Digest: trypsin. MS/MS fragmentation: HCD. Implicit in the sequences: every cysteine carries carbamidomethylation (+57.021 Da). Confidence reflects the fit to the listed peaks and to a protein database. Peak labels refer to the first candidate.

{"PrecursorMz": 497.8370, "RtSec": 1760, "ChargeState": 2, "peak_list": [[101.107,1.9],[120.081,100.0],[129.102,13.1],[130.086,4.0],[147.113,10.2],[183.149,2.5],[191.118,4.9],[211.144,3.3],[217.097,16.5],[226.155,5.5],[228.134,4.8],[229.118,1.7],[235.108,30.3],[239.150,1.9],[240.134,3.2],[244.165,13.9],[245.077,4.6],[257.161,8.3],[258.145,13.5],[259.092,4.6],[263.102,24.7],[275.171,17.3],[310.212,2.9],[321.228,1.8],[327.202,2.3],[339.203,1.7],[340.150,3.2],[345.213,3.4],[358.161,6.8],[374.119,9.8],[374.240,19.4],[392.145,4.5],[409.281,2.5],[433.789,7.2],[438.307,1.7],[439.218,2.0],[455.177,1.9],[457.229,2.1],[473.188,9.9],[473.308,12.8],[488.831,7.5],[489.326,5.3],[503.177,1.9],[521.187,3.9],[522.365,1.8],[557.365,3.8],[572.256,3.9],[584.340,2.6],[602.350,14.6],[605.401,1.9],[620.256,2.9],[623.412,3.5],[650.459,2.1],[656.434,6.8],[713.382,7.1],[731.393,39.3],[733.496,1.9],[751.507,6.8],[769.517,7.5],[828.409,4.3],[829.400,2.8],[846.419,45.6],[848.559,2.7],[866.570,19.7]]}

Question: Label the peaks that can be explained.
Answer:
m/z 147.113: y1 +K
m/z 244.165: y2 +P
m/z 345.213: y3 +T
m/z 557.365: y5 +VL
m/z 656.434: y6 +V
m/z 769.517: y7 +L
m/z 866.570: y8 +P
m/z 433.789: y8++
m/z 226.155: b2 +KP
m/z 438.307: b4 +LV
m/z 650.459: b6 +VL
m/z 751.507: b7 +T
m/z 848.559: b8 +P
m/z 129.102: y1-H2O
m/z 130.086: y1-NH3
m/z 327.202: y3-H2O
m/z 321.228: b3-H2O
m/z 211.144: b4-NH3++
m/z 733.496: b7-H2O
m/z 101.107: a1
m/z 488.831: precursor-H2O++
m/z 489.326: precursor-NH3++
m/z 310.212: PLV internal
m/z 409.281: PLVV internal
m/z 522.365: PLVVL internal
m/z 623.412: PLVVLT internal

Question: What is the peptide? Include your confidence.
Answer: KPLVVLTPK, 99%
Probable co-eluting peptide: FDEEVVQK (2+), giving b2 263.102, y2 275.171, y3 374.240, b3 392.145, y4 473.308, b4 521.187, y5 602.350, b5 620.256, y6 731.393, y7 846.419